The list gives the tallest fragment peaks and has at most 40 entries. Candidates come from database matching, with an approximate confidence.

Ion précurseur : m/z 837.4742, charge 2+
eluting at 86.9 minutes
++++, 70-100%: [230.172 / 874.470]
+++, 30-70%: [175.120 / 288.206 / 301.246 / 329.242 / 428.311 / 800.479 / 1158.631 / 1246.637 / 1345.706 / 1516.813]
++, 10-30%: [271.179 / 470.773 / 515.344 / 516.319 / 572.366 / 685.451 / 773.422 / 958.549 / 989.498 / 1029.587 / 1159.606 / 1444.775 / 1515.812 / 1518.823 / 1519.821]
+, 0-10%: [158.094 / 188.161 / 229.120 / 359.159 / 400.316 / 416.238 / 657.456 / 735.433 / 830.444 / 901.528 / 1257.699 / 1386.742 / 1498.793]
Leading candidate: [TMT6plex]-VVSGLDTGAEVEIR (prob. 99%)
PTMs: a TMT 6/10/11-plex tag on the N-terminus | Calculated mass: 1672.9199 Da | Explained intensity: 83% | Bonds covered: 13 of 13 | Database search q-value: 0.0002
Explained peaks: 175.120 = y1 | 288.206 = y2 | 516.319 = y4 | 773.422 = y7 | 874.470 = y8 | 989.498 = y9 | 1159.606 = y11 | 1246.637 = y12 | 1345.706 = y13 | 329.242 = b1 | 428.311 = b2 | 515.344 = b3 | 572.366 = b4 | 685.451 = b5 | 800.479 = b6 | 901.528 = b7 | 958.549 = b8 | 1029.587 = b9 | 1158.631 = b10 | 1257.699 = b11 | 1386.742 = b12 | 158.094 = y1-NH3 | 271.179 = y2-NH3 | 301.246 = a1 | 400.316 = a2 | 657.456 = a5 | 229.120 = int. LD | 359.159 = int. TGAE | 230.172 = intact tag

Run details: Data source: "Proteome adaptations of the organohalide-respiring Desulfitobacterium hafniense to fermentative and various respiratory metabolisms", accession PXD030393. Organism: Desulfitobacterium hafniense DCB-2. Experimental condition: strain: DCB-2; material: cells; extract: OFF-Gel peptide fraction; fraction: 01. Cleaved with trypsin. Acquisition details: instrument Orbitrap Fusion Lumos, fragmentation HCD.